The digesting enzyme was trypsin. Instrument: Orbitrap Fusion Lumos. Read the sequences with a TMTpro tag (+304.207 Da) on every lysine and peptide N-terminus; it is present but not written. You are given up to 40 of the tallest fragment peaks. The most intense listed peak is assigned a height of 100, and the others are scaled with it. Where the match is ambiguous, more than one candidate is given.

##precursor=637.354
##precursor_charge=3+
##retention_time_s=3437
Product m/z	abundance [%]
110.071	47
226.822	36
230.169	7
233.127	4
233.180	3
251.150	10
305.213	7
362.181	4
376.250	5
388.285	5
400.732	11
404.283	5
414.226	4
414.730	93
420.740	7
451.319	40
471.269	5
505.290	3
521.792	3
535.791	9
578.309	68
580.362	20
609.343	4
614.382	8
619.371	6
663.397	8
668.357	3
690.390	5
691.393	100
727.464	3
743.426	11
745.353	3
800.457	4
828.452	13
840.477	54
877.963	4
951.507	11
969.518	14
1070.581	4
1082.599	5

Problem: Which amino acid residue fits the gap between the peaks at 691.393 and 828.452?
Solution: Measured gap 137.059 versus residue mass 137.059: a match to histidine (H).

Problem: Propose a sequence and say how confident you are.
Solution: {"ASDIHIEPYEK": "99%"}

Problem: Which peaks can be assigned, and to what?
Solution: 110.071 [imm H], 251.150 [internal-IH], 305.213 [whole tag], 376.250 [b1], 414.730 [b5++], 420.740 [y4++], 451.319 [y1], 471.269 [b6++], 535.791 [b7++], 578.309 [b3], 580.362 [y2], 663.397 [a4], 691.393 [b4], 743.426 [y3], 800.457 [a5], 828.452 [b5], 840.477 [y4], 951.507 [y5-H2O], 969.518 [y5], 1070.581 [b7], 1082.599 [y6]

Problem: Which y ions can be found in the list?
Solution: y1, y2, y3, y4, y5 and y6.

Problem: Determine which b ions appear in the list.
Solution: b1, b3, b4, b5, b6 and b7.

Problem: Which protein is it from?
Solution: protein-secreting ATPase (Bd1596, Q6MMN0), residues 195 to 205.

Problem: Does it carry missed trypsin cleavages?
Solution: No.